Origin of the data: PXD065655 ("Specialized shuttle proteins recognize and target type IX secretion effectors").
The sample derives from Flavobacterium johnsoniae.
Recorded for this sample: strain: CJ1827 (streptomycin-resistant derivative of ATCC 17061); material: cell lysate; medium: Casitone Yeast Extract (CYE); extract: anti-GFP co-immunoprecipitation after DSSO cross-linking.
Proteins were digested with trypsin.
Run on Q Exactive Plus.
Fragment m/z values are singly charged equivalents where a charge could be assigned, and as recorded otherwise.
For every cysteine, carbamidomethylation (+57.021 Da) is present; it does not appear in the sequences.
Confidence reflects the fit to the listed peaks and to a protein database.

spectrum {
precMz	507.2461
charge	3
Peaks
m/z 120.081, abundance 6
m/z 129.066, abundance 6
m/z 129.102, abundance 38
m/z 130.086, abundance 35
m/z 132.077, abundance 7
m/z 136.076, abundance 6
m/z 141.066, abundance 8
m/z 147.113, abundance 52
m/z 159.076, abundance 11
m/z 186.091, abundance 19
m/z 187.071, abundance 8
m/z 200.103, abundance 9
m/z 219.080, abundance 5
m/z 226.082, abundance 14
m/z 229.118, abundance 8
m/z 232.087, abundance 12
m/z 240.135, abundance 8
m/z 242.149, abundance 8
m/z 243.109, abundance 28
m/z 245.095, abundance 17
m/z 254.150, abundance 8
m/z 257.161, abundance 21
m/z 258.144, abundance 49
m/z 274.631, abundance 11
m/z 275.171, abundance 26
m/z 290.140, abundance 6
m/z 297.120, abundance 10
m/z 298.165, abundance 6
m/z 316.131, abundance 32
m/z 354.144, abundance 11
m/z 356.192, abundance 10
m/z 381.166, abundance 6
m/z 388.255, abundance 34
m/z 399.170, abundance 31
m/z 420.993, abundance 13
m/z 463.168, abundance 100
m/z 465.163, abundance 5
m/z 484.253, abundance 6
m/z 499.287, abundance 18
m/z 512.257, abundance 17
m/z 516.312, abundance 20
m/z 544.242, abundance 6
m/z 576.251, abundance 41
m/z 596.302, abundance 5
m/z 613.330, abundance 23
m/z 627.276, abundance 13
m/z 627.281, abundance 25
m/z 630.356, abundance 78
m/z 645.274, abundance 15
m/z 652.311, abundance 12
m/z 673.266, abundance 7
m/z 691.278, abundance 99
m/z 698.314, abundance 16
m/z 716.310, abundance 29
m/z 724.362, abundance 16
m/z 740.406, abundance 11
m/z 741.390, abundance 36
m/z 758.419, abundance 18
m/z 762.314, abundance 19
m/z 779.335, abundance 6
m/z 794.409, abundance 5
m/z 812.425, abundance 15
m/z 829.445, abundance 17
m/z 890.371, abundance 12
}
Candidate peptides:
1) M[Oxidation]PAM[Oxidation]LDAQNQLQK (confidence 98%)
Modifications: oxidation on M1 and oxidation on M4; Molecular formula: C62H106N18O22S2; Theoretical neutral mass: 1518.7170 Da; Backbone bonds with an ion: 11 of 12; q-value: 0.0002; Order not shown by the fragments: M1-P2
Matched peaks: b4 (463.168); b6 (691.278); y5 (630.356); y1 (147.113); y2-NH3 (258.144); b5 (576.251); y1-H2O (129.102); y6-NH3 (741.390); y1-NH3 (130.086); y3 (388.255); b3 (316.131); b4-CH4SO (399.170); int(QN) (243.109); y2 (275.171); b6-CH4SO (627.281); y5-NH3 (613.330); y2-H2O (257.161); y4 (516.312); b7 (762.314); y6 (758.419); y4-NH3 (499.287); b2 (245.095); y7 (829.445); b7-CH4SO (698.314); y7-NH3 (812.425); b8 (890.371); int(DA-CO) (159.076); int(NQL) (356.192); int(AQ) (200.103); int(QL) (242.149); int(DA) (187.071); int(LD) (229.118); b6-H2O (673.266); int(PAM[Oxidation]LD) (544.242); int(QNQL) (484.253); int(AM[Oxidation]) (219.080)